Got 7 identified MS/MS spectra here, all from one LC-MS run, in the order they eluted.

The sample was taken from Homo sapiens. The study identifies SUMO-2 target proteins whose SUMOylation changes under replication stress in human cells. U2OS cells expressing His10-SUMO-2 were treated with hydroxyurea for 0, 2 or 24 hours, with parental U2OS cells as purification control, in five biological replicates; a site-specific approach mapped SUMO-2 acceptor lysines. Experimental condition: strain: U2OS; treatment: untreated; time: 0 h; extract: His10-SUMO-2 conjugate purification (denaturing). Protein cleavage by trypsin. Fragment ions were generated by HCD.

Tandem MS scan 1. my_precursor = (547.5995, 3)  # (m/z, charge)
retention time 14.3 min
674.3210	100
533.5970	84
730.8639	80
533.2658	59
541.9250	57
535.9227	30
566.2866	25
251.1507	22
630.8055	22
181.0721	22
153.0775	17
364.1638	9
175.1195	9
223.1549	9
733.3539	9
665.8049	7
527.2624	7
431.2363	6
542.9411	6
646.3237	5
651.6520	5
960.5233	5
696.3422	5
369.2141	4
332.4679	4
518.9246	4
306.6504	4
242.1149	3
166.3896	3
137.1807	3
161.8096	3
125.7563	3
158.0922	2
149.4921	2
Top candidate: [Carbamyl]-HLSENRGASSQQQR, 0.99
Elemental formula: C63H105N27O25; Precursor mass error: -0.5 ppm; Taxon: Homo sapiens
Labelled peaks: a_1 153.0775, y_1-NH3 158.0922, y_1 175.1195, b_1 181.0721, y_3 431.2363, parent-NH3+++ 541.9250, y_10++ 566.2866, y_11++ 630.8055, y_5 646.3237, y_12-NH3++ 665.8049, y_12++ 674.3210, y_13++ 730.8639, y_6 733.3539

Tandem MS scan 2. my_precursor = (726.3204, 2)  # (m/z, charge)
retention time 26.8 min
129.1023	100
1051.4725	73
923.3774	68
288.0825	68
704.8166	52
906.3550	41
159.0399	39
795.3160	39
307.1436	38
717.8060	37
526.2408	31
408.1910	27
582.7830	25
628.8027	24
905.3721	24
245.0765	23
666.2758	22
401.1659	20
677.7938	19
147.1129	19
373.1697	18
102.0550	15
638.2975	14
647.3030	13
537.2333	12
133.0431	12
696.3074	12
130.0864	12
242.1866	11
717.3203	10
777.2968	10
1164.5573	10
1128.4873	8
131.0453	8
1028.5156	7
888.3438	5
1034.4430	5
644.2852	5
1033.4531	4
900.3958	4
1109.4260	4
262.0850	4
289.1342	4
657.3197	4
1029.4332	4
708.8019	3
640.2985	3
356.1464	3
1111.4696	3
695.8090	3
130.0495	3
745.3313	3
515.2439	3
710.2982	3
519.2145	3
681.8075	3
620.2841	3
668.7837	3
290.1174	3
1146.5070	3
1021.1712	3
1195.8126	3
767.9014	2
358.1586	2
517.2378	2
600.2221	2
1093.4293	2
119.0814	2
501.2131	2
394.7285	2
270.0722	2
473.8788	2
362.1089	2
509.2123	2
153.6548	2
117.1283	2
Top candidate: [Carbamyl]-DEIKQEEETC[Carbamidomethyl]K, 0.99
Elemental formula: C57H94N16O26S; Precursor mass error: +1.1 ppm; Taxon: Homo sapiens
Labelled peaks: immonium E 102.0550, y_1-H2O 129.1023, y_1-NH3 130.0864, a_1 131.0453, immonium C(cam) 133.0431, y_1 147.1129, b_1 159.0399, int. IK 242.1866, int. TC[Carbamidomethyl] 262.0850, b_2-H2O 270.0722, b_2 288.0825, y_2-H2O 289.1342, y_2-NH3 290.1174, y_2 307.1436, a_3 373.1697, b_3 401.1659, y_3 408.1910, int. KQEE 515.2439, y_8-H2O++ 517.2378, y_8++ 526.2408, y_4 537.2333, y_9++ 582.7830, y_10-H2O++ 638.2975, b_5-NH3 640.2985, y_10++ 647.3030, b_5 657.3197, y_5 666.2758, parent-H2O++ 717.3203, parent-NH3++ 717.8060, y_6 795.3160, y_7-H2O 905.3721, y_7-NH3 906.3550, y_7 923.3774, y_8-H2O 1033.4531, y_8-NH3 1034.4430, y_8 1051.4725, y_9 1164.5573

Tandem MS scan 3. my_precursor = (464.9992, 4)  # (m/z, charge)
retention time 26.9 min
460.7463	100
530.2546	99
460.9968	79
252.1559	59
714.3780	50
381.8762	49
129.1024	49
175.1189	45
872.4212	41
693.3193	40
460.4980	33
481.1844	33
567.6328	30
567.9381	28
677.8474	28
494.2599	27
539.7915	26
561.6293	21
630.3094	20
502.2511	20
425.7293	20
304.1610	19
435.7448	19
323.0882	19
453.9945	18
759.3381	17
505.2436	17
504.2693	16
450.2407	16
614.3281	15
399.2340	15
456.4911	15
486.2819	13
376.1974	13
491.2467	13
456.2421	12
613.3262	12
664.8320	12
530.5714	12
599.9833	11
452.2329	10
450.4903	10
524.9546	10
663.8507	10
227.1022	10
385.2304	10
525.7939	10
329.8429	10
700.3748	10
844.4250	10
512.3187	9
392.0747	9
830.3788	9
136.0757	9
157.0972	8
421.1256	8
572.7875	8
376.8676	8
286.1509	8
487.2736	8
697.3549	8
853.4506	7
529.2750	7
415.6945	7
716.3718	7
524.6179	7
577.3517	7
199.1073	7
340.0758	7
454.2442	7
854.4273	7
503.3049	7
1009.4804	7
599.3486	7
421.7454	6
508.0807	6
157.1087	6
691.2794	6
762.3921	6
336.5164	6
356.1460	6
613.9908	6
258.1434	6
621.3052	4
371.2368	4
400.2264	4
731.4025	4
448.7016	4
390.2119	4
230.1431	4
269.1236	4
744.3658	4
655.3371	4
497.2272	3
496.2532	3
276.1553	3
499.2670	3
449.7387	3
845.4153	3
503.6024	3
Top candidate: REILSDRHAFETARR, 0.90
Elemental formula: C78H129N29O24; Precursor mass error: -4.7 ppm; Taxon: Homo sapiens
Labelled peaks: y_1-H2O 157.1087, y_1 175.1189, y_4++ 252.1559, b_2-NH3 269.1236, b_2 286.1509, y_8+++ 329.8429, b_8+++ 336.5164, a_3 371.2368, y_9+++ 381.8762, y_3-NH3 385.2304, y_6++ 390.2119, b_3 399.2340, y_7++ 425.7293, b_7++ 435.7448, b_11+++ 452.2329, parent-H2O++++ 460.4980, parent-NH3++++ 460.7463, parent-NH3++++ iso1 460.9968, y_4-NH3 486.2819, y_8++ 494.2599, y_4 503.3049, b_8++ 504.2693, b_4 512.3187, y_13+++ 524.6179, y_13+++ iso1 524.9546, b_9++ 539.7915, b_14+++ 561.6293, y_14+++ 567.6328, b_5 599.3486, b_10++ 613.3262, y_10-NH3++ 621.3052, y_11-NH3++ 664.8320, b_11++ 677.8474, b_6-NH3 697.3549, b_6 714.3780, y_6-NH3 762.3921, b_7-NH3 853.4506

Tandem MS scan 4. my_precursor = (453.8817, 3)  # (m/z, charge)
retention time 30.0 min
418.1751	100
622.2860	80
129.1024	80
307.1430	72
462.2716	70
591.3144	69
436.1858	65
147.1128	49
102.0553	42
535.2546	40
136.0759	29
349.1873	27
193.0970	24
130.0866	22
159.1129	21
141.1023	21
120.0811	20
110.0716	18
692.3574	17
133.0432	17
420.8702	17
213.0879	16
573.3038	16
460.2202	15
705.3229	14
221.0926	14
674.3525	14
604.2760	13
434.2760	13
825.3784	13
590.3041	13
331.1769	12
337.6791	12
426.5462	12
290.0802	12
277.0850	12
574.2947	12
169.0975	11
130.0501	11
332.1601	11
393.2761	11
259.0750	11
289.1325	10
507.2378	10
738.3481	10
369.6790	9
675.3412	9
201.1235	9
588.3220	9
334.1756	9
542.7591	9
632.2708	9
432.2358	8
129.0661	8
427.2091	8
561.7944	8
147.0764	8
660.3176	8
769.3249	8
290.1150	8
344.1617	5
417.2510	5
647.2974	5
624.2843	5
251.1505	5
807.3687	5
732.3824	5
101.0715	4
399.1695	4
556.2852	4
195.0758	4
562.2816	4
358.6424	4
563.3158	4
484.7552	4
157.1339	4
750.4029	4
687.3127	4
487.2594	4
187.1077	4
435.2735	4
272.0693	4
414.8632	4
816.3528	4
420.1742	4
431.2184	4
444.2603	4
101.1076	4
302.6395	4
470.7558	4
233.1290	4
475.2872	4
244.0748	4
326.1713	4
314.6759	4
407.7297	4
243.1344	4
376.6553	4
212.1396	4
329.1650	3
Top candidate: KGYLEM[Oxidation]SVEC[Carbamidomethyl]K, 0.99
Elemental formula: C57H94N14O20S2; Precursor mass error: +1.6 ppm; Taxon: Homo sapiens
Labelled peaks: a_1 101.1076, immonium E 102.0553, y_1-H2O 129.1024, y_1-NH3 130.0866, immonium C(cam) 133.0432, immonium Y 136.0759, y_1 147.1128, int. SV-CO 159.1129, b_2-NH3 169.0975, int. SV 187.1077, int. GY-CO 193.0970, int. GY 221.0926, int. LE 243.1344, int. EM[Oxidation]-H2O 259.0750, int. EC[Carbamidomethyl]-H2O 272.0693, int. EM[Oxidation] 277.0850, y_2-H2O 289.1325, int. EC[Carbamidomethyl] 290.0802, y_2-NH3 290.1150, y_5-H2O++ 302.6395, y_2 307.1430, b_3-H2O 331.1769, b_3-NH3 332.1601, int. GYL 334.1756, b_3 349.1873, b_6++ 369.6790, y_6-NH3++ 376.6553, y_3-H2O 418.1751, a_4 434.2760, y_3 436.1858, b_4-H2O 444.2603, b_4 462.2716, y_4 535.2546, a_5 563.3158, b_5-H2O 573.3038, b_5 591.3144, y_5-H2O 604.2760, y_5 622.2860, b_6-CH4SO 674.3525, y_6-CH4SO 705.3229, b_6 738.3481, y_6 769.3249, b_7-H2O 807.3687, b_7 825.3784

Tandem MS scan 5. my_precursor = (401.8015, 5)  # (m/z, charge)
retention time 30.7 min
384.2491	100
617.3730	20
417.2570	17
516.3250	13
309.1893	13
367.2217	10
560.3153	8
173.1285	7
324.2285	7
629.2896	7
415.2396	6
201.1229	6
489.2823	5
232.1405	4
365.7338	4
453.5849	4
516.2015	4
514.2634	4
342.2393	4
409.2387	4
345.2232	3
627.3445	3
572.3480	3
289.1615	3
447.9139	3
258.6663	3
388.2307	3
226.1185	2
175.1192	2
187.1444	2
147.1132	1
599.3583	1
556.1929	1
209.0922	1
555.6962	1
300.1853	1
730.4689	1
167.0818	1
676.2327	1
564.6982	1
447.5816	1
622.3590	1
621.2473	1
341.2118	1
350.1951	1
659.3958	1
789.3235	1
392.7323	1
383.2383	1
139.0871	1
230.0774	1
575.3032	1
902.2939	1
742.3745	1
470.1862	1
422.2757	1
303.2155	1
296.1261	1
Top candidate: NKEDC[Carbamidomethyl]DERDLLTVNRK, 0.99
Elemental formula: C80H137N27O31S; Precursor mass error: +0.8 ppm; Taxon: Homo sapiens
Labelled peaks: y_1 147.1132, b_2-NH3 226.1185, y_4++ 258.6663, y_5-H2O++ 300.1853, y_2 303.2155, y_5++ 309.1893, y_6++ 365.7338, y_10+++ 415.2396, y_3 417.2570, y_7++ 422.2757, y_11+++ 453.5849, b_4-NH3 470.1862, int. ERDL 514.2634, int. DERD 516.2015, y_4 516.3250, y_5-H2O 599.3583, y_5 617.3730, y_10++ 622.3590, y_6 730.4689

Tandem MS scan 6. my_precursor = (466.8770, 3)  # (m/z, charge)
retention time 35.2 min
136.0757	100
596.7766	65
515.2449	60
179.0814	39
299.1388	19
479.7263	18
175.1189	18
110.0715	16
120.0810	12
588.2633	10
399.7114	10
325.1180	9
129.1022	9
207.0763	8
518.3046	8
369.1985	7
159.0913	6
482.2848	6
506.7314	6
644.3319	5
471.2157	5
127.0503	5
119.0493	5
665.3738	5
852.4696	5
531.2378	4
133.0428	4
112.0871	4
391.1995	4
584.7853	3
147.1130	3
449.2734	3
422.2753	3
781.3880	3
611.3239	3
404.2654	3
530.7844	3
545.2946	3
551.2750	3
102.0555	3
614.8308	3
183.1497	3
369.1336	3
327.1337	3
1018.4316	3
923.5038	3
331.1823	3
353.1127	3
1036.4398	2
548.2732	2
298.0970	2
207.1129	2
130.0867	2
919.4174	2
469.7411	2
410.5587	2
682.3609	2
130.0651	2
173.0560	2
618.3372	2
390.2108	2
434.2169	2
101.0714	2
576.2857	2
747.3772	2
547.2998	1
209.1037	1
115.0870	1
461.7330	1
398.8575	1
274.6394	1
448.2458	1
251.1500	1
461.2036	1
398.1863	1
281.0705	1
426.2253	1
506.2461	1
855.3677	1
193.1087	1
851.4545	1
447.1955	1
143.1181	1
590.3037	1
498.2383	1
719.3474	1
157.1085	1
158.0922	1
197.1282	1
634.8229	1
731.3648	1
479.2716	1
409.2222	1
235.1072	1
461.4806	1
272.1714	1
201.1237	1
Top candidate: [Carbamyl]-YYAC[Carbamidomethyl]HLC[Carbamidomethyl]GRR, 0.99
Elemental formula: C58H87N21O16S2; Precursor mass error: +0.8 ppm; Taxon: Homo sapiens
Labelled peaks: immonium H 110.0715, immonium R-NH3 112.0871, immonium C(cam) 133.0428, immonium Y 136.0757, y_1-H2O 157.1085, y_1-NH3 158.0922, y_1 175.1189, a_1 179.0814, b_1 207.0763, int. YA-CO 207.1129, int. YA 235.1072, int. HL 251.1500, y_4++ 274.6394, int. C[Carbamidomethyl]H 298.0970, y_5++ 331.1823, int. AC[Carbamidomethyl]H 369.1336, y_6-NH3++ 391.1995, y_9+++ 398.1863, y_6++ 399.7114, parent-NH3+++ 461.2036, y_7-NH3++ 471.2157, y_7++ 479.7263, y_8-NH3++ 506.7314, y_8++ 515.2449, y_4 548.2732, y_9-NH3++ 588.2633, y_9++ 596.7766, y_5-NH3 644.3319, y_6-NH3 781.3880

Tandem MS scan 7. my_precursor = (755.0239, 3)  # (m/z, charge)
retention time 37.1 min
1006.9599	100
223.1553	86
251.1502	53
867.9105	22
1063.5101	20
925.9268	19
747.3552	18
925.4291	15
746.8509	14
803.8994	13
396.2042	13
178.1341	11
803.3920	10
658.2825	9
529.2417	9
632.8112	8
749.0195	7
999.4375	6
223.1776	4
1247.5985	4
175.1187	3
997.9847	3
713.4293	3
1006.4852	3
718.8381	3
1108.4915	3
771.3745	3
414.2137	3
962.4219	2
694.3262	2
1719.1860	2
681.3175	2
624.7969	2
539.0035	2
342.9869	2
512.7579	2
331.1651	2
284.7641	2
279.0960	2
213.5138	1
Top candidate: HIYDELGGNPGSTSAATC[Carbamidomethyl]TRR, 0.90
Elemental formula: C92H147N31O34S; Precursor mass error: +2.3 ppm; Taxon: Homo sapiens
Labelled peaks: y_1 175.1187, a_2 223.1553, b_2 251.1502, int. YD 279.0960, b_3-H2O 396.2042, b_3 414.2137, b_4 529.2417, y_12++ 632.8112, b_5 658.2825, y_13-NH3++ 681.3175, y_15++ 746.8509, y_6-NH3 747.3552, parent-H2O+++ 749.0195, b_6 771.3745, y_16++ 803.3920, y_16++ iso1 803.8994, y_17++ 867.9105, y_18++ 925.4291, y_18++ iso1 925.9268, y_9-NH3 1006.4852, y_19++ 1006.9599, y_20++ 1063.5101